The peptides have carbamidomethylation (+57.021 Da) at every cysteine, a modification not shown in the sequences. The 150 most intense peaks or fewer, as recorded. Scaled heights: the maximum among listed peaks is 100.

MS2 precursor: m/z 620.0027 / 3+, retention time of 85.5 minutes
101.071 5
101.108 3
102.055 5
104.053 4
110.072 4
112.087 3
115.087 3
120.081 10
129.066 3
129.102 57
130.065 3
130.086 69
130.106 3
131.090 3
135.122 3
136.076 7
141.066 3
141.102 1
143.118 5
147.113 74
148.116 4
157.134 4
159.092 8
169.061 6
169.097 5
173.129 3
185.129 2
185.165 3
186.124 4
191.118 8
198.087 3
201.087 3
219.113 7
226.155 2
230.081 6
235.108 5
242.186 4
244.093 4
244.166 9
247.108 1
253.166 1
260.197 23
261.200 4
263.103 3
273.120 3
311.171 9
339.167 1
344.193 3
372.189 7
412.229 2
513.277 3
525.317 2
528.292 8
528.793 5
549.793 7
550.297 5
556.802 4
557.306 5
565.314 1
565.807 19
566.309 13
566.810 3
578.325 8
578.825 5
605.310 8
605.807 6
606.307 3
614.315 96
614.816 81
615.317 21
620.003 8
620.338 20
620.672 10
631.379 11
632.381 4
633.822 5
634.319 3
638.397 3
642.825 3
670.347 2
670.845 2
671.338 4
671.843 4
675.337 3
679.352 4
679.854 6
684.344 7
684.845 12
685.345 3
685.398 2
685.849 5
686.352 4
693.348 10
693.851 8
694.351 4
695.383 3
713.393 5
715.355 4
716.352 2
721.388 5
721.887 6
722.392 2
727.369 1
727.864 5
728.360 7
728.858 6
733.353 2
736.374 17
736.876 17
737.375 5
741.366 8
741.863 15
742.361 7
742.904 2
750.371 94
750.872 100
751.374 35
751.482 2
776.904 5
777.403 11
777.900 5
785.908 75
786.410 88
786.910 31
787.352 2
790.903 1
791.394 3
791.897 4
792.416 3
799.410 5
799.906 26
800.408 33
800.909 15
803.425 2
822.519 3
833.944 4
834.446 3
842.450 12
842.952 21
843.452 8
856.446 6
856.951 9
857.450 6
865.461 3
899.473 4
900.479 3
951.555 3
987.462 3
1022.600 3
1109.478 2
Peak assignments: y1 +K 147.113; y2 +I 260.197; y6 631.379; y8 +GN(+0.98) 803.425; b3 +EGG 244.093; b5 +IR 513.277; b7 +SL 713.393; b8 +W 899.473; b9++ +R 528.292; b10++ +G 556.802; b11++ +N(+0.98) 614.315; b12++ +G 642.825; b13++ +T 693.348; b14++ +N 750.371; b15++ +V 799.906; b16++ +I 856.446; y1-H2O 129.102; y1-NH3 130.086; y2-H2O 242.186; y13-NH3++ 742.904; b2-H2O 169.061; b4-H2O 339.167; b7-H2O 695.383; b11-H2O++ 605.310; b12-H2O++ 633.822; b13-H2O++ 684.344; b14-H2O++ 741.366; b14-NH3++ 741.863; b15-H2O++ 790.903; b15-NH3++ 791.394; a1 102.055; a7 685.398; p+++ 620.003; internal GTN 273.120; internal GTNV 372.189; Imm-K 101.108; Imm-R-NH3 112.087; Imm-W 159.092; y1-H2O iso1 130.106; y1-NH3 iso1 131.090; y1 iso1 148.116; y2 iso1 261.200; b9++ iso1 528.793; b11-H2O++ iso1 605.807; b11-H2O++ iso2 606.307; b11++ iso1 614.816; b11++ iso2 615.317; y6 iso1 632.381; b12-H2O++ iso1 634.319; b13++ iso1 693.851; b13++ iso2 694.351; b14-NH3++ iso1 742.361; b14++ iso1 750.872; b14++ iso2 751.374; b15-NH3++ iso1 791.897; b15++ iso1 800.408; b15++ iso2 800.909; b16++ iso1 856.951; b16++ iso2 857.450; b8 iso1 900.479
ID: EGGIRSLWRGN(+0.98)GTNVIK, probability 99%
Molecular formula: C80H132N26O25
Theoretical neutral mass: 1856.9857 Da
Share of listed intensity explained: 59%
Bond coverage: 12 of 16
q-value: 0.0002
Neutral mass: 1856.986 Da

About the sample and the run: Sample origin: Mus musculus. The sample: fraction: SAX fraction pH 11. Protein cleavage by trypsin. The data were collected using HCD fragmentation.